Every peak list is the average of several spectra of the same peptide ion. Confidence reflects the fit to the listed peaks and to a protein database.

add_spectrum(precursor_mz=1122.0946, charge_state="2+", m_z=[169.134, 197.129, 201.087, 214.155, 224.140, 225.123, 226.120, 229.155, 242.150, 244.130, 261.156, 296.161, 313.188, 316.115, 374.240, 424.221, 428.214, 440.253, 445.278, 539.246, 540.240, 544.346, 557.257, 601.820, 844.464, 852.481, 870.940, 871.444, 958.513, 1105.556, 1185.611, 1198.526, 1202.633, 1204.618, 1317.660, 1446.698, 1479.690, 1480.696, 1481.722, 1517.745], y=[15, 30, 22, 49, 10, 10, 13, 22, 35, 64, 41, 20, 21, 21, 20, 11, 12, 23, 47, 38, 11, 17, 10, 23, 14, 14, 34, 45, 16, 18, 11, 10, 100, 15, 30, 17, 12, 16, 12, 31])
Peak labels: AE internal 201.087, QL-28 internal 214.155, QL internal 242.150, y(2)-17 244.130, y(2) 261.156, QLA internal 313.188, AED internal 316.115, y(3) 374.240, y(4) 445.278, y(5) 544.346, y(10)(2+) 601.820, y(7) 844.464, y(15)-18(2+) 870.940, y(15)-18(2+) iso1 871.444, y(8) 958.513, y(10)-17 1185.611, y(10) 1202.633, y(11) 1317.660, y(12) 1446.698, y(13) 1517.745
Match: SLGVKQLAEDPFNNWVALNK
Probability correct: 0.99
Modified residues: none
Chemical formula: C102H159N27O30
Theoretical neutral mass: 2242.1746 Da
Matched intensity: 67%
Bond coverage: 10 of 19
Organism: Escherichia coli
Order taken from the database: S1-L7, P11-F12, N14-W15, N19-K20

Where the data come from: The biological source of the sample is Escherichia coli. Fragmentation method: HCD.